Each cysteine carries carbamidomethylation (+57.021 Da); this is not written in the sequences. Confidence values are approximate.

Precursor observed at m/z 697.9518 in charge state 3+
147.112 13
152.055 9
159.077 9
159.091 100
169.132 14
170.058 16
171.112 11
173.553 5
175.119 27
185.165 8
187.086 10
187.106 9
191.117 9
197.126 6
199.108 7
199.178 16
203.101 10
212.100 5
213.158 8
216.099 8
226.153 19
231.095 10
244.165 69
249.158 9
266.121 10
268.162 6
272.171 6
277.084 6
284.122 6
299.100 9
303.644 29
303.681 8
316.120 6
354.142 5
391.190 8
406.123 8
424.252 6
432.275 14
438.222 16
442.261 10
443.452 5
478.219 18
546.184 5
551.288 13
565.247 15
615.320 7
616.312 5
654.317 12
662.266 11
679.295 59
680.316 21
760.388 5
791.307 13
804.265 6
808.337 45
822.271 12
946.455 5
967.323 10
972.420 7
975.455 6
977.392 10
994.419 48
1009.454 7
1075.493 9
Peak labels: {"y1 +R": 175.119, "y3 +SE": 391.190, "y4 +S": 478.219, "y5 +S": 565.247, "y6 +N": 679.295, "y7 +E": 808.337, "y8 +W": 994.419, "b2 +TE": 231.095, "b7": 822.271, "y6-17": 662.266, "y7-17": 791.307, "y8-17": 977.392, "b3-18": 284.122, "b5-18": 546.184, "b7-18": 804.265, "b8-18": 967.323, "a2": 203.101, "internal-M[+15.9949]E": 277.084, "internal-M[+15.9949]EE": 406.123, "imm. W": 159.091}
Leading candidate: TEADM[+15.9949]EEYIWENSSSER
Posterior probability: 0.99
Not ruled out: none
Modifications: oxidation on M5
Chemical formula: C86H126N22O37S
Precursor error: -1.9 ppm
Share of listed intensity explained: 47%
Residues the ladder does not order: T1-E2, A3-E7, Y8-I9, S15-E16

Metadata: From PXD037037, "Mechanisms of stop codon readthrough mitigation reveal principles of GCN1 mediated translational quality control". Organisms in this study: Caenorhabditis elegans and Homo sapiens. Enzymatic digestion was performed using trypsin. MS instrument: Q Exactive HF | fragmentation: HCD.